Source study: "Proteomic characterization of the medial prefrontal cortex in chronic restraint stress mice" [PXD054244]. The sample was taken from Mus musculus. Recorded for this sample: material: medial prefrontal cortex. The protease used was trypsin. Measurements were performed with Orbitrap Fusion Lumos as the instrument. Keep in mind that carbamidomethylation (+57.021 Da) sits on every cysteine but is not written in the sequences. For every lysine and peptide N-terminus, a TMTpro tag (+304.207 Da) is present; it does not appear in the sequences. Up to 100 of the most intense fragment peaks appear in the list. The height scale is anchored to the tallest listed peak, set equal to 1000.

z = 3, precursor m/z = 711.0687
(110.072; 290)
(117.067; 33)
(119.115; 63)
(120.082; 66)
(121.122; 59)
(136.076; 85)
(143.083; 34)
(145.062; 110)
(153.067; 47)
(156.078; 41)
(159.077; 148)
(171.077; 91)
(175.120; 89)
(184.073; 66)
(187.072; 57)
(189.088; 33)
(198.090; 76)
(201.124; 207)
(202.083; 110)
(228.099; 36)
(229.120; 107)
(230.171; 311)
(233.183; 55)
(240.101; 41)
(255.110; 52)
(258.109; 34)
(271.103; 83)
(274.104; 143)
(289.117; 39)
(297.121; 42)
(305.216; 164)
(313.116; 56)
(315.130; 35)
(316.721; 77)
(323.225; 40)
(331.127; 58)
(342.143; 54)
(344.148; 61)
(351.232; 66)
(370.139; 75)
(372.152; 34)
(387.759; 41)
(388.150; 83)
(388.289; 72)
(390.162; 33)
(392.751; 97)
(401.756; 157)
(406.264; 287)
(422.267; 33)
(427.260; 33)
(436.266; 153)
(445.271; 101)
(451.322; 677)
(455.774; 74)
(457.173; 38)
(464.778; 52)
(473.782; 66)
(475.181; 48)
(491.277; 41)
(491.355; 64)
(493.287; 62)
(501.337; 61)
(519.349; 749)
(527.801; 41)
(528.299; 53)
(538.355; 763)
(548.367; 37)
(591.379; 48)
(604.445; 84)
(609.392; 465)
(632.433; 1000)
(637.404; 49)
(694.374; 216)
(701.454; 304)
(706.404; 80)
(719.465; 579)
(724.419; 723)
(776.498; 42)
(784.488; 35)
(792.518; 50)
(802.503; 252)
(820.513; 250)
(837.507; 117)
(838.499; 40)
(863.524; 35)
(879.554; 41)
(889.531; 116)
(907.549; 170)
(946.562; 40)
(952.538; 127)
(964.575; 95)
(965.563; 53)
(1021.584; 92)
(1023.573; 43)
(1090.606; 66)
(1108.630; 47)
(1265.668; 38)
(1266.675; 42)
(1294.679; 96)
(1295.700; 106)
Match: TLLSTSGGSADIDASK
Match probability: 0.99
Elemental formula: C78[13C]14H157N19[15N]4O33; Calculated monoisotopic mass: 2130.1665 Da; Explained intensity: 69%; Backbone bonds with an ion: 15 of 15; Organism: Mus musculus; Neutral mass: 2130.184 Da; Residues the ladder does not order: none
Peaks accounted for:
117.067 → internal-SG-CO
145.062 → internal-SG
159.077 → internal-SA
171.077 → internal-ST-H2O
184.073 → internal-SGG-H2O
187.072 → internal-AD
189.088 → internal-ST
201.124 → internal-LS
202.083 → internal-SGG
229.120 → internal-DI
274.104 → internal-SAD
289.117 → internal-SGGS
305.216 → cleaved tag
331.127 → internal-GSAD
344.148 → internal-DID
406.264 → b1+
451.322 → y1+
491.355 → a2+
501.337 → b2-H2O+
519.349 → b2+
538.355 → y2+
591.379 → y3-H2O+
604.445 → a3+
609.392 → y3+
632.433 → b3+
701.454 → b4-H2O+
706.404 → y4-H2O+
719.465 → b4+
724.419 → y4+
792.518 → a5+
802.503 → b5-H2O+
820.513 → b5+
837.507 → y5+
879.554 → a6+
889.531 → b6-H2O+
907.549 → b6+
946.562 → b7-H2O+
952.538 → y6+
964.575 → b7+
1021.584 → b8+
1023.573 → y7+
1090.606 → b9-H2O+
1108.630 → b9+
1294.679 → b11+